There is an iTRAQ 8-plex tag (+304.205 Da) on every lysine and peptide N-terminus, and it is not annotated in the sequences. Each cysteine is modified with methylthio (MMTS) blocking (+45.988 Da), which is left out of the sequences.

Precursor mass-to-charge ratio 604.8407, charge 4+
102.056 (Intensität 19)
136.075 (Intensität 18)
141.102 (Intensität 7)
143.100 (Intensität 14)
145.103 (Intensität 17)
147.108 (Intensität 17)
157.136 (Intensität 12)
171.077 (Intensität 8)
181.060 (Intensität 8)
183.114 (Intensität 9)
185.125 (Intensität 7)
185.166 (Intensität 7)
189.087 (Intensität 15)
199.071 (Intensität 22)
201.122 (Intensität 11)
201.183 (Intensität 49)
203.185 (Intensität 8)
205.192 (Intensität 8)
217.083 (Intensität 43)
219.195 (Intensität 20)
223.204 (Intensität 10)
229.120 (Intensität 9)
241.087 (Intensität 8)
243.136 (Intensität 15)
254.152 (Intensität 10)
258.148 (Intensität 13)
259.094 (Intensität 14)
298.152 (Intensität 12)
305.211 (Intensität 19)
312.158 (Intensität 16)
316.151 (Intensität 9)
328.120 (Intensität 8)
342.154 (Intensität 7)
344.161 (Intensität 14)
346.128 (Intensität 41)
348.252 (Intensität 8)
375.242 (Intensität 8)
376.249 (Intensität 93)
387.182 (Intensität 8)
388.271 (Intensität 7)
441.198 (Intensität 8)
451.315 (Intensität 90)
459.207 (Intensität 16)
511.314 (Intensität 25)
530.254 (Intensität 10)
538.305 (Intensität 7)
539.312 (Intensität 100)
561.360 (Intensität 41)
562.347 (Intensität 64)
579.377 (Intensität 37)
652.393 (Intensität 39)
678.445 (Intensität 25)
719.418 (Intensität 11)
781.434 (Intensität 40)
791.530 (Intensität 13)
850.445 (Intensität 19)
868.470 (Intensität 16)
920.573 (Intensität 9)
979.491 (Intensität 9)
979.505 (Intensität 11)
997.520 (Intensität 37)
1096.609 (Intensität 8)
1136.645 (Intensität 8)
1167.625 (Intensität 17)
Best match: AYLESEVAISEELVQK (99%)
Modifications: only the fixed ones; Formula: C94[13C]14H178N24[15N]2O35; Precursor mass error: -0.9 ppm; Intensity explained: 64%; Backbone bonds with an ion: 13 of 15; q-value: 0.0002; Protein: Reticulon-4 (RTN4, Q9NQC3); Species: Homo sapiens; Precursor neutral mass: 2415.334 Da; Residues whose order the peaks leave open: V7-A8, S10-E11
Marked peaks:
102.06	Imm-E
136.08	Imm-Y
183.11	internal IS-H2O
189.09	internal ES-CO
199.07	internal ES-H2O
201.12	internal IS
217.08	internal ES
229.12	internal EV
259.09	internal EE
305.21	intact tag
316.15	internal SEV
348.25	a1
376.25	b1
451.32	y1
459.21	internal LESE
511.31	a2
539.31	b2
562.35	y2-NH3
579.38	y2
652.39	b3
678.45	y3
781.43	b4
791.53	y4
868.47	b5
920.57	y5
979.51	b6-H2O
997.52	b6
1136.65	y7
1167.63	b8

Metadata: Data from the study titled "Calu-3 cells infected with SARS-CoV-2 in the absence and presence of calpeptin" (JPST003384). The sample was obtained from Homo sapiens. The sample: strain: Calu-3; material: cells. Proteins were subjected to digestion with trypsin. Instrument | TripleTOF 5600.